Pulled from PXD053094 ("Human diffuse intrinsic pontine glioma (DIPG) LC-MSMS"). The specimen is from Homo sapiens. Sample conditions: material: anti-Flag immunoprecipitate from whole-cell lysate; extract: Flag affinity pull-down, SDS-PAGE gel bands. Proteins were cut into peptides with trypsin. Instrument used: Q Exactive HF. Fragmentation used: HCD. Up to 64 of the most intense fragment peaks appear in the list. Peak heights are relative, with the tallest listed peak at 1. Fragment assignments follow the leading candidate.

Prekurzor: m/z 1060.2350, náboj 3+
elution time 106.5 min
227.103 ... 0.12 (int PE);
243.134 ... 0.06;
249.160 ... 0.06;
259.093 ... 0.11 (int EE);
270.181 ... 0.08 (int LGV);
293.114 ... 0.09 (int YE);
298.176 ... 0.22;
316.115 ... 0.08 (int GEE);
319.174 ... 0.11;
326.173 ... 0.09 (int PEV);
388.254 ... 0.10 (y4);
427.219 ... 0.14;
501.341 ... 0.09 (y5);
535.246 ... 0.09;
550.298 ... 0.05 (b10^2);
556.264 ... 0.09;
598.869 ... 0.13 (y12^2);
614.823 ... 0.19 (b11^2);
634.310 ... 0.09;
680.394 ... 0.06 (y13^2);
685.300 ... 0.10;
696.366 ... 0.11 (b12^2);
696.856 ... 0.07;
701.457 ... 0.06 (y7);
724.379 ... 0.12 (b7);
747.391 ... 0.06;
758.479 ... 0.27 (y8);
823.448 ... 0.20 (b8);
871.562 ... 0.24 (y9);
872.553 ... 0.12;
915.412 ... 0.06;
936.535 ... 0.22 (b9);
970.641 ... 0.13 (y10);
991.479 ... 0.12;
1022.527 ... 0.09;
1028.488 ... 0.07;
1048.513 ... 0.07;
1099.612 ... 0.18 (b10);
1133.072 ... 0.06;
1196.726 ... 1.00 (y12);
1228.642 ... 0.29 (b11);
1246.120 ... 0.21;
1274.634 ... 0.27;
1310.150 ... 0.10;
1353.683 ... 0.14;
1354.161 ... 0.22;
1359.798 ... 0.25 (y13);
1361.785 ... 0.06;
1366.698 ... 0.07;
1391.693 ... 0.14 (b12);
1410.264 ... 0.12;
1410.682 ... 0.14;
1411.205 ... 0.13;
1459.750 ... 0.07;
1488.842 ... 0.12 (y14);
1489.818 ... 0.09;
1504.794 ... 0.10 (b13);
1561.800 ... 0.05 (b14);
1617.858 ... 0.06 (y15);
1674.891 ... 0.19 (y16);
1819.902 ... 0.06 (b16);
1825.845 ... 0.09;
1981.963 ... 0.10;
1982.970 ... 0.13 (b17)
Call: LM[Oxidation]GHLGVVLYEYLGEEYPEVLGSILGALK, probability 99%
PTMs: oxidation on M2; Formula: C148H232N32O43S; Precursor mass error: +5.0 ppm; Bonds covered: 17 of 28; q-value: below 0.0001; Protein: Splicing factor 3B subunit 1 (SF3B1, O75533); Species: Homo sapiens; Order not fixed by the main ion series: L1-V7, P18-E19, S23-I24, G26-K29